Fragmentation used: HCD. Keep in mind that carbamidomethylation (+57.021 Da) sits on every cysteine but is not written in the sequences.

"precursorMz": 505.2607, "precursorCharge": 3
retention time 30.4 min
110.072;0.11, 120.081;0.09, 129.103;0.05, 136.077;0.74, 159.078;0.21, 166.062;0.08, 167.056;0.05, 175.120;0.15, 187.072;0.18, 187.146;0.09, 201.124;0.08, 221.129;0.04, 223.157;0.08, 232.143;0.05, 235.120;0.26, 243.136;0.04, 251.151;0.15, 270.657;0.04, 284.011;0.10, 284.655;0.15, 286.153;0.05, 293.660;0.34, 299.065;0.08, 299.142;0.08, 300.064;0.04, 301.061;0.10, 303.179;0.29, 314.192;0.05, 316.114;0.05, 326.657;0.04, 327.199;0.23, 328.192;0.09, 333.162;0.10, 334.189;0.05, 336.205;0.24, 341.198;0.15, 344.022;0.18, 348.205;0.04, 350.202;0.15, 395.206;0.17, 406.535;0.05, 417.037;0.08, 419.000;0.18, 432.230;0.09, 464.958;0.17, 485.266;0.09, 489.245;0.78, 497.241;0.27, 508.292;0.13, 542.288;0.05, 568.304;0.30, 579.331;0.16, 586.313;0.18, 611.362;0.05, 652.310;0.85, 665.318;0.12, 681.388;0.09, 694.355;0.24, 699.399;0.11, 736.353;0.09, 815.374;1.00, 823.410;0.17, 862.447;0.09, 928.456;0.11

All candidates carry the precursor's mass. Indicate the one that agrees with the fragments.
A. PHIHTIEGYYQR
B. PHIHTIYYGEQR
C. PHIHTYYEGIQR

PHIHTIYYGEQR, labeled B. How many b and y ions does each candidate match? 12 for A, 15 for B and 9 for C.

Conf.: high
Fragment matches:
y1+ 175.120
y2+ 303.179
y4+ 489.245
y5+ 652.310
y5++ 326.657
y6+ 815.374
y7+ 928.456
b2+ 235.120
b3+ 348.205
b4+ 485.266
b4++ 243.136
b5+ 586.313
b5++ 293.660
b6+ 699.399
b6++ 350.202
y2-NH3+ 286.153
b5-H2O+ 568.304
b5-H2O++ 284.655
b6-H2O+ 681.388
b6-H2O++ 341.198
int(GE-CO) 159.078
int(GE) 187.072
int(HI-CO) 223.157
int(HI) 251.151
int(IYYG) 497.241
imm H 110.072
imm Y 136.077